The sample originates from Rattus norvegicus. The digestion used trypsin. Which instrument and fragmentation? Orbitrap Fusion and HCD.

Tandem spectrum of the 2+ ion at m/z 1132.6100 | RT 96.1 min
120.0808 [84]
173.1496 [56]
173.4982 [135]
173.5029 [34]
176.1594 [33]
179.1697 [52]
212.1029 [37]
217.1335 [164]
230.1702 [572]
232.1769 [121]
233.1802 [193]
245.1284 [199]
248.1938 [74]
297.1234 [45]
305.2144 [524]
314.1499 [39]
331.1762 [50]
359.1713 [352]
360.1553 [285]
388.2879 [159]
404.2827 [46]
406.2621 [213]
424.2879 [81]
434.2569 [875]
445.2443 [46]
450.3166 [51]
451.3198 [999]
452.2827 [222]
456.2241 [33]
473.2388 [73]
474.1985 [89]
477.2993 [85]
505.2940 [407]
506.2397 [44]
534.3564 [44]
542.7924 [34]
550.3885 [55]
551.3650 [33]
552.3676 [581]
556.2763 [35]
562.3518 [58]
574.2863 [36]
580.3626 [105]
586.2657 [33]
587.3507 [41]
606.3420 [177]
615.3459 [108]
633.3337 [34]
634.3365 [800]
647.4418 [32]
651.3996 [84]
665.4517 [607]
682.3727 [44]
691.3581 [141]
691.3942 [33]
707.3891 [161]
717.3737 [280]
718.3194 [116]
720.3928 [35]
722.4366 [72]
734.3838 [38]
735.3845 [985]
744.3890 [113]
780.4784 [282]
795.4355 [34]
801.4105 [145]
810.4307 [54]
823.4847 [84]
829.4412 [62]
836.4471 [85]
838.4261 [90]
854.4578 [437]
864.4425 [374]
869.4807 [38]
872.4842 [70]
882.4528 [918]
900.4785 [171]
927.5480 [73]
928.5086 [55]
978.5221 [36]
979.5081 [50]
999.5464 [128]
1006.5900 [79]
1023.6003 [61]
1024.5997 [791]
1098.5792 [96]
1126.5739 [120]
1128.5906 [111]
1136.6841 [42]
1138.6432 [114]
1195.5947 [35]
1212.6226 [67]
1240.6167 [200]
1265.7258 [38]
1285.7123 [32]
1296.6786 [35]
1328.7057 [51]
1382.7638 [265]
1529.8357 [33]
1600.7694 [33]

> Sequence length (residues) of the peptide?
Length: 14 residues.

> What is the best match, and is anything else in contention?
* [TMTpro]-EAETFPFNPFDLTK[TMTpro] (prob. 99%)

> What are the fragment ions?
120.08 = immonium F; 212.10 = internal NP; 217.13 = internal FP-CO; 245.13 = internal FP; 305.21 = tag ion; 359.17 = internal PFN; 360.16 = internal PFD; 406.26 = a1; 434.26 = b1; 451.32 = y1; 456.22 = internal PFNP; 473.24 = internal PFDL; 474.20 = internal NPFD; 477.30 = a2; 505.29 = b2; 506.24 = internal FPFN; 534.36 = y2-H2O; 552.37 = y2; 574.29 = internal PFDLT; 606.34 = a3; 634.34 = b3; 647.44 = y3-H2O; 665.45 = y3; 707.39 = a4; 717.37 = b4-H2O; 718.32 = internal PFNPFD; 735.38 = b4; 780.48 = y4; 854.46 = a5; 864.44 = b5-H2O; 882.45 = b5; 927.55 = y5; 979.51 = b6; 1006.59 = y6-H2O; 1024.60 = y6; 1098.58 = a7; 1126.57 = b7; 1138.64 = y7; 1212.62 = a8; 1240.62 = b8; 1285.71 = y8; 1382.76 = y9; 1529.84 = y10

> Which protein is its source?
Catalase (Cat, P04762), residues 288 to 301.

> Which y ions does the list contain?
y1, y2, y3, y4, y5, y6, y7, y8, y9 and y10.

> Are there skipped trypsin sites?
No missed sites.

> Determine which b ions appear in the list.
b1, b2, b3, b4, b5, b6, b7 and b8.